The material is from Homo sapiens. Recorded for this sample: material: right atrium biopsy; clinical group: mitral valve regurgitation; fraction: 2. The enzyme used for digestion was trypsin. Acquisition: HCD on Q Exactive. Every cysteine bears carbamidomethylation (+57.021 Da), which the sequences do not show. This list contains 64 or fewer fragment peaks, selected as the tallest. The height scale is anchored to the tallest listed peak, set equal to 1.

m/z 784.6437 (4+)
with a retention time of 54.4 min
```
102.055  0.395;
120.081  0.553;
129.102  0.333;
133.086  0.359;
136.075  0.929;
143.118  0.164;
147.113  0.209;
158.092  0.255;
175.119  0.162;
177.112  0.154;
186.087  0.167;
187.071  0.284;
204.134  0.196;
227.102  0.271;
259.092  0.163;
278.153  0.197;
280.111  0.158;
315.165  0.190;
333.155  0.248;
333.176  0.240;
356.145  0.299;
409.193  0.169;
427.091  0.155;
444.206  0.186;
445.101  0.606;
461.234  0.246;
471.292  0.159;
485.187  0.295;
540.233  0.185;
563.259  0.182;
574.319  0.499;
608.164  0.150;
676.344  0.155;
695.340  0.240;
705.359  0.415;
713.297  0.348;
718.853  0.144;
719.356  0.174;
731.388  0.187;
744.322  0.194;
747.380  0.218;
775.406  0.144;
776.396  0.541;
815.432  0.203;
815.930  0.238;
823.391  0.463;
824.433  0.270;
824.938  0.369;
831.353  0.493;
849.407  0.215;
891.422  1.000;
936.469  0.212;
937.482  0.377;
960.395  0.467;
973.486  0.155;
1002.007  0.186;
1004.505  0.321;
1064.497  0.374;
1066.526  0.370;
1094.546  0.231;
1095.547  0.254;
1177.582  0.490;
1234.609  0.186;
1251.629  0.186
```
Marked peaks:
y1 +K: 147.113
y2 +G: 204.134
y3 +E: 333.176
y4 +Q: 461.234
y5 +L: 574.319
y6 +M: 705.359
y7 +A: 776.396
y8 +D: 891.422
y9 +L: 1004.505
b2 +AD: 187.071
b7: 849.407
b9 +SQ: 1064.497
b10 +L: 1177.582
b11 +G: 1234.609
b13^2 +KV: 731.388
b15^2 +SV: 824.433
b17^2 +PE: 937.482
b18^2 +E: 1002.007
b19^2 +E: 1066.526
y1-H2O: 129.102
y3-H2O: 315.165
y4-NH3: 444.206
b15-H2O^2: 815.432
b15-NH3^2: 815.930
internal-PE: 227.102
internal-EE: 259.092
internal-PEE: 356.145
internal-PEEE: 485.187
internal-PEEELD: 713.297
imm(E): 102.055
imm(Y): 136.075
b15^2+i: 824.938
ID: ADLRETYSQLGKVSVPEEELDAMLQEGK 0.99
Modifications: none; Intensity explained: 58%; Cleavages seen: 18 of 27; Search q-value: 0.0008; Organism: Homo sapiens; Measured neutral mass: 3134.546 Da; Stretches of unproven order: A1-D2, L3-Y7, S8-Q9, K12-V13, S14-V15, P16-E17
Likely interfering peptide: NAFACFDEEATGTIQEDYLR (3+, m/z 784.01): y1 175.119, b2 186.087, b3 333.155, y5 695.340, y6 823.391, y9 1094.546